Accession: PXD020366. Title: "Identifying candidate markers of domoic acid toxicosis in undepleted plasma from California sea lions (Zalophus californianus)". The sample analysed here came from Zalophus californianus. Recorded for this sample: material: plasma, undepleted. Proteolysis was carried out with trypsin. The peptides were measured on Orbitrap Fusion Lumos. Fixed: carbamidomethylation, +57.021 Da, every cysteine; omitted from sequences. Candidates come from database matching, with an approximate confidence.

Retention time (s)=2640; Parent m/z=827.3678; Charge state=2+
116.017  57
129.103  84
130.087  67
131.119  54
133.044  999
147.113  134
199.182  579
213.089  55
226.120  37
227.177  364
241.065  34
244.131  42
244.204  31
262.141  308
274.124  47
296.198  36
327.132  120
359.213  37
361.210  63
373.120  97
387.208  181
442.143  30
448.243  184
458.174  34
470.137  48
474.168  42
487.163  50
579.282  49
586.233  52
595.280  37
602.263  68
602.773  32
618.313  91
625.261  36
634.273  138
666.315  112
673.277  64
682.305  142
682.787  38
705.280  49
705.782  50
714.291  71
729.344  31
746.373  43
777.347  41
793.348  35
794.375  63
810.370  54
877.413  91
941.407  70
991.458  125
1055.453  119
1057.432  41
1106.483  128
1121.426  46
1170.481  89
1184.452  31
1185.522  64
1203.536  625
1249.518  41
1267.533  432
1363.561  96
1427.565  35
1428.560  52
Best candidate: LLCPDNM(+15.99)QSMSVDK (85%); else LLCPDNMQSM(+15.99)SVDK (15%)
The peaks do not settle the modification site.
Mods: oxidation on M7; Theoretical neutral mass: 1652.7208 Da; Mass error: +0.1 ppm; Matched intensity: 83%; Bonds covered: 12 of 13; From protein: Serotransferrin (LOC113916747, A0A6J2CBT6); Location: 249-262; Organism: Zalophus californianus; Neutral mass: 1652.721 Da; Stretches of unproven order: none
Identified fragments (first sequence):
mz,ion
133.044,immonium C(cam)
1203.536,y11-CH4SO
199.182,a2
1267.533,y11
227.177,b2
262.141,y2
448.243,y4
387.208,b3
634.273,y11 2+
147.113,y1
1106.483,y10-CH4SO
991.458,y9-CH4SO
327.132,int. PDN
1055.453,y9
666.315,y6
373.120,int. CPD
1363.561,y12-CH4SO
877.413,y8-CH4SO
1170.481,y10
129.103,y1-H2O
714.291,y12 2+
941.407,y8
130.087,y1-NH3
361.210,y3
794.375,y7
213.089,int. PD
1428.560,y12 isotope
705.782,y12-H2O 2+ isotope
487.163,int. CPDN
705.280,y12-H2O 2+
579.282,y5
274.124,int. LC
474.168,int. PDNM(+15.99)
244.131,y2-H2O
777.347,y7-NH3
1249.518,y11-H2O
359.213,a3
625.261,y11-H2O 2+
1427.565,y12